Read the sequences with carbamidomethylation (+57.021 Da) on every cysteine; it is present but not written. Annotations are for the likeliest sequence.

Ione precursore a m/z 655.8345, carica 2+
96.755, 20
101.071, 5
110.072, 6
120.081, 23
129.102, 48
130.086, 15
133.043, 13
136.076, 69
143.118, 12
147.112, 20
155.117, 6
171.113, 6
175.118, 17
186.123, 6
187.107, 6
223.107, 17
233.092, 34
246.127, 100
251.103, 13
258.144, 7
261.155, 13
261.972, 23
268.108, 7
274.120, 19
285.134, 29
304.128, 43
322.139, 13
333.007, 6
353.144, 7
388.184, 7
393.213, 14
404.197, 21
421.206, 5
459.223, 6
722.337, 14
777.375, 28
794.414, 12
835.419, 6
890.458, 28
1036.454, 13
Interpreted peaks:
  147.112 y(1) +K
  261.155 y(2) +N
  777.375 y(7)
  890.458 y(8) +I
  251.103 b(2) +YS
  322.139 b(3) +A
  421.206 b(4) +V
  129.102 y(1)-H2O
  130.086 y(1)-NH3
  233.092 b(2)-H2O
  304.128 b(3)-H2O
  223.107 a(2)
  393.213 a(4)
  258.144 internal SAV
  136.076 imm(Y)
Putative peptide: YSAVISDSNINK
Assignment confidence: secure, 99%
Modifications: none
Backbone bonds with an ion: 6 of 11
Source protein: LsmAD domain-containing protein (TRIADDRAFT_51569, B3RJZ6)

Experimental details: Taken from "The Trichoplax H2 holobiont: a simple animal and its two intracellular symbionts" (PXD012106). Origin (species): Trichoplax sp. H2. The peptides come from proteins digested with trypsin. MS instrument: Q Exactive | fragmentation: HCD.